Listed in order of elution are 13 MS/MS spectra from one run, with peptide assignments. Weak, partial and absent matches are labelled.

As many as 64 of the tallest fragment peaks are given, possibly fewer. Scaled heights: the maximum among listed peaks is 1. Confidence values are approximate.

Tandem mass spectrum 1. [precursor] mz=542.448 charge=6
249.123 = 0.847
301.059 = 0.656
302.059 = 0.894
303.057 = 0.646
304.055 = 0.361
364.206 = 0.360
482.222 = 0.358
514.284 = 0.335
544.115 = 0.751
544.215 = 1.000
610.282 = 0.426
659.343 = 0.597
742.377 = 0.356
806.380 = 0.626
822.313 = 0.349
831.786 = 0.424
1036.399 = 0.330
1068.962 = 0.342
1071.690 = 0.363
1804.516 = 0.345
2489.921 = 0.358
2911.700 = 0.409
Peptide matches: no peptide assigned

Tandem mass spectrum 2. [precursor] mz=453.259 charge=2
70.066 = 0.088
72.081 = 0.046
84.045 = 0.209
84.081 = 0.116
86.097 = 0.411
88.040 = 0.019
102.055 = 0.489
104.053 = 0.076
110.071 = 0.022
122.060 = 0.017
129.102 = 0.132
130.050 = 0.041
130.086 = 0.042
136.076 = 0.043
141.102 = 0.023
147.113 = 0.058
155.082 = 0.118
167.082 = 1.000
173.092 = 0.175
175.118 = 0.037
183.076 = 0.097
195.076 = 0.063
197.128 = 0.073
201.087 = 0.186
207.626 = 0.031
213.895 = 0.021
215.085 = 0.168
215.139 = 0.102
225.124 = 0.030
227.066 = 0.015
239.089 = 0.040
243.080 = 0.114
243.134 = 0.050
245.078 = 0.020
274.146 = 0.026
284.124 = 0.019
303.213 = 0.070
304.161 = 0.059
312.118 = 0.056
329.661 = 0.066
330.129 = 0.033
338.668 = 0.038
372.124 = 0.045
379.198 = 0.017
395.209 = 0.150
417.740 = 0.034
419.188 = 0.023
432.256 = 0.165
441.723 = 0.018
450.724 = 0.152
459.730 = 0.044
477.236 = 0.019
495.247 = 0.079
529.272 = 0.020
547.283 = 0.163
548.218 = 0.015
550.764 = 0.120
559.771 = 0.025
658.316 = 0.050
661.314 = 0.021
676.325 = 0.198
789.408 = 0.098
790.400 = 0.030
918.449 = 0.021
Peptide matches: no reliable match

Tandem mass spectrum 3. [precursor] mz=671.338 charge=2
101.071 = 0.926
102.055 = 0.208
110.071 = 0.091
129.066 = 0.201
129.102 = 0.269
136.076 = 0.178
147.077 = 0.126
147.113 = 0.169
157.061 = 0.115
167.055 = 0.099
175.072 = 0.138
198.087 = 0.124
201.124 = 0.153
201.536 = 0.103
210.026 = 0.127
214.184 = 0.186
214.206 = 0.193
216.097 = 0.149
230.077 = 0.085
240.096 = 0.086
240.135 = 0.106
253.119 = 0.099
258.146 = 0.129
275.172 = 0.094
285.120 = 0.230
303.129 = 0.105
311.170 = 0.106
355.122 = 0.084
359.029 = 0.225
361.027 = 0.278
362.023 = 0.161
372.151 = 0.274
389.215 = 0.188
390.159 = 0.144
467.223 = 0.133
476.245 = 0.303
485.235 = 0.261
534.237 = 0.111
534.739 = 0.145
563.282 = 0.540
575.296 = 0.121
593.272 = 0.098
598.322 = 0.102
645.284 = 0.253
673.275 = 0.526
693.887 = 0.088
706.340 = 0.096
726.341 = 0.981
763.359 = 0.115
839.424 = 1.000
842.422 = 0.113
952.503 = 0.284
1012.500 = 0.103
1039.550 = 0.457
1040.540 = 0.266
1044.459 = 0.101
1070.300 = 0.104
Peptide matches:
* NTSSDSLTKFNK 0.45
* something unlisted 0.55
Peaks accounted for: 1039.550 y_9 | 952.503 y_8 | 372.151 b_4-H2O | 129.102 y_1-H2O | 285.120 b_3-H2O | 147.113 y_1 | 216.097 b_2 | 390.159 b_4 | 198.087 b_2-H2O | 303.129 b_3

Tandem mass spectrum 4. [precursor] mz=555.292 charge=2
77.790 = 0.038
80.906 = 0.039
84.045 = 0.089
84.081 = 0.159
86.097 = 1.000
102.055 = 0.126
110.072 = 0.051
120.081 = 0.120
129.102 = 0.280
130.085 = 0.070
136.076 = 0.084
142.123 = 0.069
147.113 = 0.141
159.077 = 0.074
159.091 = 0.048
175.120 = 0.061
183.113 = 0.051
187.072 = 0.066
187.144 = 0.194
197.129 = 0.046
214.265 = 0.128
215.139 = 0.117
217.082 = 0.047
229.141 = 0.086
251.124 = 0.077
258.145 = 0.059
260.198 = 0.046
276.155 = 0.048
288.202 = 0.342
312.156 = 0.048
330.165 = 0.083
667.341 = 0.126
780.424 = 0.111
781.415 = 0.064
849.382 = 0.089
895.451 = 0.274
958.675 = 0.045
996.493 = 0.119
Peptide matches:
* ITDLYTDLR 0.85
* something unlisted 0.15
Modifications: none | Share of listed intensity explained: 56%
Peaks accounted for: 86.097 L/I immonium | 288.202 y_2 | 895.451 y_7 | 187.144 a_2 | 667.341 y_5 | 996.493 y_8 | 215.139 b_2 | 780.424 y_6 | 136.076 Y immonium | 330.165 b_3 | 175.120 y_1 | 312.156 b_3-H2O | 217.082 int(TD) | 197.129 b_2-H2O

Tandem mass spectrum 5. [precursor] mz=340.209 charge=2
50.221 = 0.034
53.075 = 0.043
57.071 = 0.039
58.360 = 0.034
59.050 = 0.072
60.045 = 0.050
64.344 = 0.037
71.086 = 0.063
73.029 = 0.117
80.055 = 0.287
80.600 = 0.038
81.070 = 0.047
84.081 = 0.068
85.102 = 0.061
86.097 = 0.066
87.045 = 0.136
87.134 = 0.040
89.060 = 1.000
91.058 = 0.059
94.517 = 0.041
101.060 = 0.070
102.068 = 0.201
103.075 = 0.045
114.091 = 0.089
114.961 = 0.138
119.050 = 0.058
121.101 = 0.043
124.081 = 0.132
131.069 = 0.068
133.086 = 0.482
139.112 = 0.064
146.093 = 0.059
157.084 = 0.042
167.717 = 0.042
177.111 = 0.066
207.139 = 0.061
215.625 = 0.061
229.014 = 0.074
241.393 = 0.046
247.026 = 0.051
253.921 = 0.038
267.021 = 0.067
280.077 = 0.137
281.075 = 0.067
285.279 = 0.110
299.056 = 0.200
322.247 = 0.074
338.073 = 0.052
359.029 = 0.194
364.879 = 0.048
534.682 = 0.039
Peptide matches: no peptide assigned

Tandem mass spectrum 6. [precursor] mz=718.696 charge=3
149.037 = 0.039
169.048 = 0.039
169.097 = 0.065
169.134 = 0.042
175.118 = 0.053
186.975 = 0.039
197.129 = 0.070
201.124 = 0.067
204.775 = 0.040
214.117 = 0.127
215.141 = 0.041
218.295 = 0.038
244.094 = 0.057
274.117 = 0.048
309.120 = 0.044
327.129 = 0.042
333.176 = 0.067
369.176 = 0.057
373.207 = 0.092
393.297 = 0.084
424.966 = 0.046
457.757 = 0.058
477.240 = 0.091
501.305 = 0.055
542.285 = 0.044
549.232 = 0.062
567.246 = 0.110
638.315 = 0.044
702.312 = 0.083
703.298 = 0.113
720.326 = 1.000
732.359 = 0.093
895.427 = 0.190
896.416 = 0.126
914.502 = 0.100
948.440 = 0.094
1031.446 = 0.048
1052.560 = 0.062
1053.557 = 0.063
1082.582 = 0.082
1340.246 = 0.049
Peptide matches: unassigned

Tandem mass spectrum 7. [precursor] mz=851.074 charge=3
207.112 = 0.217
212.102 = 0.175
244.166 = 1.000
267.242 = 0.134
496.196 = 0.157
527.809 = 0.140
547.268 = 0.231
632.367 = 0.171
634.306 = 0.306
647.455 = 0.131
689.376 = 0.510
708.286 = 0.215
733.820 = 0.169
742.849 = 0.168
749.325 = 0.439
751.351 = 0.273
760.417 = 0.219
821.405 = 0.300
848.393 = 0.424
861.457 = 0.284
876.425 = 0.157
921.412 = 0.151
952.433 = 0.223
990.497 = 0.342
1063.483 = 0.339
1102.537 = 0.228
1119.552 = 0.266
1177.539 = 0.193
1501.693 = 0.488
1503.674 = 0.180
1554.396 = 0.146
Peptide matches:
* M(ox)PEANQLHLPNLNSQVDSPSSEK 0.90
Modifications: oxidation on M1 | Share of listed intensity explained: 32%
Peaks accounted for: 1501.693 y_14 | 749.325 y_7 | 848.393 y_8 | 1063.483 y_10 | 634.306 y_6 | 751.351 y_14^2 | 547.268 y_5 | 876.425 y_16^2

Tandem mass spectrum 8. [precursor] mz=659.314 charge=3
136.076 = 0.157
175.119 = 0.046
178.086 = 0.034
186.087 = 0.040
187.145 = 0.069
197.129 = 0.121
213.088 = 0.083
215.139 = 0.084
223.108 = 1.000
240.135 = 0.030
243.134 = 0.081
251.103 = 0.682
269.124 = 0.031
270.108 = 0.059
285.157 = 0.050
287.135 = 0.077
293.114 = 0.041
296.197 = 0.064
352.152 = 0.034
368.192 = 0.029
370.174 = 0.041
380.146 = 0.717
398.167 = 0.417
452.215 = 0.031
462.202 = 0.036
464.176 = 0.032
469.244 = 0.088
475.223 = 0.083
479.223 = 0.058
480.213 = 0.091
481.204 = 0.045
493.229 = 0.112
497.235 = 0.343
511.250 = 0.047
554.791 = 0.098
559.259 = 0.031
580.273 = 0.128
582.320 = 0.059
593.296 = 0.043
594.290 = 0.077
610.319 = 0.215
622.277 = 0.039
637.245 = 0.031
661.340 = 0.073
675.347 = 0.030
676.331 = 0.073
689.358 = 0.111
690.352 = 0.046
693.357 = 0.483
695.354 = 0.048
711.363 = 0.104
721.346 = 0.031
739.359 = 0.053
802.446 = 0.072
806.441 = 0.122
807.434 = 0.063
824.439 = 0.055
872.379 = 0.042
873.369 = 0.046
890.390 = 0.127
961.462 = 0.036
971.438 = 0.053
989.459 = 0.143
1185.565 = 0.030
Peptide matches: no confident match

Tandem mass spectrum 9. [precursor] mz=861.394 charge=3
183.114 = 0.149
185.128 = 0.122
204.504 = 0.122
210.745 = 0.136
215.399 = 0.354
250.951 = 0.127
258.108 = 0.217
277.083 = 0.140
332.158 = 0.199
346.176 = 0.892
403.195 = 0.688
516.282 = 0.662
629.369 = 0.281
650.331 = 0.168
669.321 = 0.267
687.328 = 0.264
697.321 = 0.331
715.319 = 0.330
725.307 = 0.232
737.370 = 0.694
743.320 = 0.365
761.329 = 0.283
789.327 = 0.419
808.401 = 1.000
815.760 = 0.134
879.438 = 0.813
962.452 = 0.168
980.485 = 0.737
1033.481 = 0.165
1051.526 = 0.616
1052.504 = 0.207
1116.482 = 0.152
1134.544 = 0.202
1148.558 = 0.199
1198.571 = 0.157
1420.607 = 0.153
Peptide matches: no reliable match

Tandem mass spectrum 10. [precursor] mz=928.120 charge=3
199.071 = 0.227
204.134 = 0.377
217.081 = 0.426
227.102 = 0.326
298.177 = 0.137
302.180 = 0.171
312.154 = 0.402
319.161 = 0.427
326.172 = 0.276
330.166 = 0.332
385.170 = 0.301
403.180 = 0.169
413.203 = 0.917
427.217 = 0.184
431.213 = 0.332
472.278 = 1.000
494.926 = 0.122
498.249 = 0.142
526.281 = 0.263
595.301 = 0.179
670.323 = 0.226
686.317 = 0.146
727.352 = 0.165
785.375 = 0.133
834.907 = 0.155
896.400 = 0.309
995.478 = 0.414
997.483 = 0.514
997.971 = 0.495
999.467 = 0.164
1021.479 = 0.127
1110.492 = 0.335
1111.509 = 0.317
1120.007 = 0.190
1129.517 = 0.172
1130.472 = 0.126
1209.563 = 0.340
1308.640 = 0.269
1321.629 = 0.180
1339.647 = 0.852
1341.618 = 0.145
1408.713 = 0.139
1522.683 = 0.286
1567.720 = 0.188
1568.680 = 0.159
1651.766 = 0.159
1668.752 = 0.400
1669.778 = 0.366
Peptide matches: no confident match

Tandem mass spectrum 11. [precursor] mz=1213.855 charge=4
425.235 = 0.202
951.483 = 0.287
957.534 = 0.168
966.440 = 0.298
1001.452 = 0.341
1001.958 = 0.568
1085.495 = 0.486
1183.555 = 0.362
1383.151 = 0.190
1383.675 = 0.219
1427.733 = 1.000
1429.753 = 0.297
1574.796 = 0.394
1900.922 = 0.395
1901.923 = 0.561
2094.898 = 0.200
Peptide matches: no confident match

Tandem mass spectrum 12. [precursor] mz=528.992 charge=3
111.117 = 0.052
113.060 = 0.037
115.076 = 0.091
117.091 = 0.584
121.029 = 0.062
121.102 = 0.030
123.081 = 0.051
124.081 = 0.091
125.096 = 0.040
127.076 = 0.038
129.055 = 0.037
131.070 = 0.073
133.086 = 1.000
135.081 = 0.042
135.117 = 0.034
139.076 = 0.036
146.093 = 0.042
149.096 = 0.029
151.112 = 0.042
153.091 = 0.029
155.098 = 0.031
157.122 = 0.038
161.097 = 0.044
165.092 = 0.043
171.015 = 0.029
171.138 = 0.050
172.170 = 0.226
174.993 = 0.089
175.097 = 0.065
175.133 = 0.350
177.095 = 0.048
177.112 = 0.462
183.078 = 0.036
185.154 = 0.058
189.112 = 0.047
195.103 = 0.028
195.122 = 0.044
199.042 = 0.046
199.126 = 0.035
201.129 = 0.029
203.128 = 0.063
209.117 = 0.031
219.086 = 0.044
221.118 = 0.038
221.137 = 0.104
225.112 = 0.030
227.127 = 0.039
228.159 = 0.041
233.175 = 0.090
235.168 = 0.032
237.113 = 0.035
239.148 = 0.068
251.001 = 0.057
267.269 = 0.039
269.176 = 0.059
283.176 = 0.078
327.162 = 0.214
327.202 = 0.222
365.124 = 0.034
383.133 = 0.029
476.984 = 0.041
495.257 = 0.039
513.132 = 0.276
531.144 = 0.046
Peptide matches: no peptide assigned

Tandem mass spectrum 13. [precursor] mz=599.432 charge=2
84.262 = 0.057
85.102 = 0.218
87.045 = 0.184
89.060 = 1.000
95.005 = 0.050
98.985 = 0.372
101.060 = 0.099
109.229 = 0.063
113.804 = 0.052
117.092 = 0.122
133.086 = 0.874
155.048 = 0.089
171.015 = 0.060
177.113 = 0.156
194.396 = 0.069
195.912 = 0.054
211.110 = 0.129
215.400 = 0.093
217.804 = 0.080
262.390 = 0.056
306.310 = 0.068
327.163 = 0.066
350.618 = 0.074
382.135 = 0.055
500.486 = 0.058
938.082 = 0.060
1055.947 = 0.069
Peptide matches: no confident match

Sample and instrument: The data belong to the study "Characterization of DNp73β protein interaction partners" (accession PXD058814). The analysed material came from Homo sapiens. Experimental condition: strain: Saos-2; material: cells; extract: co-immunoprecipitate. The protease used was trypsin. Tandem mass spectra were obtained on Q Exactive HF by means of HCD fragmentation.